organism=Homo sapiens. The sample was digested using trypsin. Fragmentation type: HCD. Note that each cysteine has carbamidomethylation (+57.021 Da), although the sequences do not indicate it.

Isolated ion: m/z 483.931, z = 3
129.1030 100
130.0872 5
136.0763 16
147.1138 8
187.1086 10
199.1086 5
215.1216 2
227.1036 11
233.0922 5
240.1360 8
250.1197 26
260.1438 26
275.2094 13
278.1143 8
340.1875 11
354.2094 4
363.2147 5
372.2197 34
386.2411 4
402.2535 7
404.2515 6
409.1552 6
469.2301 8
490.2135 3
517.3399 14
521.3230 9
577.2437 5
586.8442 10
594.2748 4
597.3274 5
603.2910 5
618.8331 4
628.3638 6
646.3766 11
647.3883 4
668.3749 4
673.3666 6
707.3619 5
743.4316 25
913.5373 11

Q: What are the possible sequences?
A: {"NYMKGLPELEKK": "firm, 99%"}

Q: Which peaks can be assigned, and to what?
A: y1-H2O (129.1030); y6^2+ (372.2197); internal-MK (260.1438); a2 (250.1197); y6 (743.4316); immonium Y (136.0763); y4 (517.3399); y2 (275.2094); y8 (913.5373); y5 (646.3766); internal-LPE (340.1875); internal-PE (227.1036); y10^2+ (586.8442); y9^2+ (521.3230); internal-PELE (469.2301); b2 (278.1143); y1 (147.1138); y5-H2O (628.3638); y3 (404.2515); b3 (409.1552); b6 (707.3619); y1-NH3 (130.0872); internal-PE-CO (199.1086); y6-H2O^2+ (363.2147); b5-NH3 (577.2437); internal-PELEK (597.3274); b5 (594.2748); y3-H2O (386.2411); y11^2+ (668.3749)

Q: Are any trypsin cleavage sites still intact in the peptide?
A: n = 2; after K4 and K11.

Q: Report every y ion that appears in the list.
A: y1, y2, y3, y4, y5, y6, y8, y9, y10 and y11.

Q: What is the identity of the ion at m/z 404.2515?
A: The ion y3 accounts for m/z 404.2515: the last 3 residues (EKK), charge 1+.